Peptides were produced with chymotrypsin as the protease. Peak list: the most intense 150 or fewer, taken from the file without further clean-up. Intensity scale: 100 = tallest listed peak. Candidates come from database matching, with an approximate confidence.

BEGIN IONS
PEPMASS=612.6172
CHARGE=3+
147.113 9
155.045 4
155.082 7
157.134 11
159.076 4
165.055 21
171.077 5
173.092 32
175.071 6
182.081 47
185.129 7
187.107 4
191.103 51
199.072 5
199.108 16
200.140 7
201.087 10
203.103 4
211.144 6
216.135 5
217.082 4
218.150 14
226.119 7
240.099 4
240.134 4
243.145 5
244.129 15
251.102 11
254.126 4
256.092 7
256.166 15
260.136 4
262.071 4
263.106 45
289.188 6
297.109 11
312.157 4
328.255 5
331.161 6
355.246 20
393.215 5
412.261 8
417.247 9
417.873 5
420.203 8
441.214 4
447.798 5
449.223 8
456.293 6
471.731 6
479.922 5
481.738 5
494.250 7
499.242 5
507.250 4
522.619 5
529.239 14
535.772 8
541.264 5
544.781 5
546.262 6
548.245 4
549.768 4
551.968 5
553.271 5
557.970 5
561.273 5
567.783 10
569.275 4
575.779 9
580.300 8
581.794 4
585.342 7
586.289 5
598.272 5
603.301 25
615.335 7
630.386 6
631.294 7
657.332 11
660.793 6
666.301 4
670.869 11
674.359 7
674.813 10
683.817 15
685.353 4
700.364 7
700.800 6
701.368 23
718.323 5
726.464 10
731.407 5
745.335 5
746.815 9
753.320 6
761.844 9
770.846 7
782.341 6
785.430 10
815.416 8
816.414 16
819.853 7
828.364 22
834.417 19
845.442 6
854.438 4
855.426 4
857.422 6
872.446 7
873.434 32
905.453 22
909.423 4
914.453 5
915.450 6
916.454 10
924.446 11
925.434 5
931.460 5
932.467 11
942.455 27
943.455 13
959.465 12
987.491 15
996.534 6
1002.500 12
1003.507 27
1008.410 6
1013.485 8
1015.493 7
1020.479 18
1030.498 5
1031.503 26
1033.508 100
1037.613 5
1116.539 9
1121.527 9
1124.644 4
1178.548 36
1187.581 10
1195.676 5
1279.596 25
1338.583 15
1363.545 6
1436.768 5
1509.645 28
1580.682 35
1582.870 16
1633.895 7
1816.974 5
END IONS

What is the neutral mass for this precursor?
The neutral mass is 1834.830 Da, from (m/z − 1.00728) × 3.

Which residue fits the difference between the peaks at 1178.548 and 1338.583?
With a residue mass of 160.031, cysteine (C) with carbamidomethylation matches the gap of 160.035.

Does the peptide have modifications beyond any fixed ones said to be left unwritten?
Yes, the peptide is modified: carbamidomethylation on C7 and carbamidomethylation on C13.

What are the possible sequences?
AAIAGNC[+57.0215]GTDAEC[+57.0215]KQAAK
Match confidence: 0.99

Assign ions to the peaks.
y1 147.11 | y2 218.15 | y3 289.19 | y4 417.25 | y7 834.42 | y8 905.45 | y9 1020.48 | y10 1121.53 | y10^2+ 561.27 | y11 1178.55 | y12 1338.58 | y14 1509.65 | y15 1580.68 | b3 256.17 | y2-18 200.14 | y12-18^2+ 660.79 | y14-17^2+ 746.82

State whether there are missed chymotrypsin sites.
No site was missed.

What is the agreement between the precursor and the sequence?
By calculation the m/z is 612.6173, which means an error of -0.2 ppm.